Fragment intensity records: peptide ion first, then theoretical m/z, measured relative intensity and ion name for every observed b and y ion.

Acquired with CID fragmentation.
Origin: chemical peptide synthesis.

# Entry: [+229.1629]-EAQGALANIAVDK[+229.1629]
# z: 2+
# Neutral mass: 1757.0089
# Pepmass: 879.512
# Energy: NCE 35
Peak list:
1) 359.213:43 [b1]
2) 376.276:5 [y1]
3) 430.250:40 [b2]
4) 444.771:2 [y6++]
5) 558.308:60 [b3]
6) 572.350:10 [y9++]
7) 590.371:2 [y3]
8) 600.861:22 [y10++]
9) 615.330:60 [b4]
10) 661.408:45 [y4]
11) 664.890:8 [y11++]
12) 686.367:8 [b5]
13) 700.409:38 [y12++]
14) 799.451:100 [b6]
15) 870.488:77 [b7]
16) 959.572:62 [y7]
17) 1097.615:62 [b9]
18) 1143.693:22 [y9]
19) 1168.652:5 [b10]
20) 1200.715:70 [y10]
21) 1328.774:25 [y11]
22) 1382.748:2 [b12]
23) 1399.811:35 [y12]
END

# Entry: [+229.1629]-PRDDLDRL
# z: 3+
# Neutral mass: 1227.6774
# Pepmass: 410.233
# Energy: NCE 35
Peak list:
1) 242.166:6 [b2++]
2) 288.203:25 [y2]
3) 299.679:44 [b3++]
4) 357.193:100 [b4++]
5) 403.230:19 [y3]
6) 471.248:56 [b6++]
7) 516.314:44 [y4]
8) 631.341:12 [y5]
END

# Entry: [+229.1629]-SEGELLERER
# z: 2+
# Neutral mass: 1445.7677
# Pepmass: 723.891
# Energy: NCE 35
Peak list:
1) 304.162:18 [y2]
2) 317.202:6 [b1]
3) 446.245:50 [b2]
4) 460.263:29 [y3]
5) 501.272:12 [y8++]
6) 503.266:6 [b3]
7) 565.794:6 [y9++]
8) 572.314:21 [b8++]
9) 589.305:6 [y4]
10) 632.309:50 [b4]
11) 636.835:79 [b9++]
12) 702.389:15 [y5]
13) 745.393:15 [b5]
14) 815.473:35 [y6]
15) 858.477:24 [b6]
16) 944.516:3 [y7]
17) 987.520:82 [b7]
18) 1001.537:50 [y8]
19) 1130.580:3 [y9]
20) 1143.621:21 [b8]
21) 1272.663:100 [b9]
END

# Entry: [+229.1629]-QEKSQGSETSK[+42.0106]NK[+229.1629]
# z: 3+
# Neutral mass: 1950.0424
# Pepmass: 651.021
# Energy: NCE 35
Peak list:
1) 245.663:2 [y2++]
2) 330.716:12 [y3++]
3) 351.703:8 [b4++]
4) 358.229:2 [b1]
5) 374.232:11 [y4++]
6) 376.276:54 [y1]
7) 415.732:7 [b5++]
8) 424.756:12 [y5++]
9) 444.243:2 [b6++]
10) 487.271:14 [b2]
11) 489.277:15 [y6++]
12) 490.319:100 [y2]
13) 532.793:6 [y7++]
14) 552.280:30 [b8++]
15) 561.304:21 [y8++]
16) 602.804:53 [b9++]
17) 615.366:24 [b3]
18) 625.333:19 [y9++]
19) 646.320:1 [b10++]
20) 660.424:40 [y3]
21) 668.849:5 [y10++]
22) 702.398:9 [b4]
23) 731.373:31 [b11++]
24) 732.896:10 [y11++]
25) 747.456:47 [y4]
26) 788.394:22 [b12++]
27) 797.418:6 [y12++]
28) 830.457:9 [b5]
29) 848.504:27 [y5]
30) 887.478:11 [b6]
31) 974.510:4 [b7]
32) 977.547:8 [y6]
33) 1064.578:4 [y7]
34) 1103.553:6 [b8]
35) 1121.600:5 [y8]
36) 1204.601:1 [b9]
37) 1291.633:3 [b10]
END